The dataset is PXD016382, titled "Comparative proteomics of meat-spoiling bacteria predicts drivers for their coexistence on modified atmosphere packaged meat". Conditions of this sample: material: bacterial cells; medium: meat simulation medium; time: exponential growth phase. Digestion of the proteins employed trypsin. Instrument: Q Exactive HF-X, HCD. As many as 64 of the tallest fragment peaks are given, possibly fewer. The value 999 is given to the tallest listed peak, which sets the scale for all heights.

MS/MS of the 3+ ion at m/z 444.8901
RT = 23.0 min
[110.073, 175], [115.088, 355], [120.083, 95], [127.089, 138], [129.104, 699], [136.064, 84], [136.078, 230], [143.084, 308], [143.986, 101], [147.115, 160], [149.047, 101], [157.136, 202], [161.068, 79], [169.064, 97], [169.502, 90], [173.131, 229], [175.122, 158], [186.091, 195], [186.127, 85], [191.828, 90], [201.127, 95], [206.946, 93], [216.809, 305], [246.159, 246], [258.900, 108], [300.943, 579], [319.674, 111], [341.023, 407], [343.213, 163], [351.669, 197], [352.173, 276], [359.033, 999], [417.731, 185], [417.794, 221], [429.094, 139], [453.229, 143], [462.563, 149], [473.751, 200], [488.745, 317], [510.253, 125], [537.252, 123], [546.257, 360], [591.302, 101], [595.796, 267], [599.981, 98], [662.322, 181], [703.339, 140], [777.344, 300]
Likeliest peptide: AAVDAKDSEAEAR
ID confidence: near certain
Mods: none | Elemental formula: C53H89N17O23 | Calculated monoisotopic mass: 1331.6317 Da | Precursor error: +12.5 ppm | Share of listed intensity explained: 27% | Backbone bonds with an ion: 8 of 12 | Stretches of unproven order: S8-E11
Annotated peaks: 115.088: a2; 143.084: b2; 175.122: y1; 246.159: y2; 453.229: y8 2+; 488.745: y9 2+; 537.252: y10-H2O 2+; 546.257: y10 2+; 595.796: y11 2+; 662.322: y6; 777.344: y7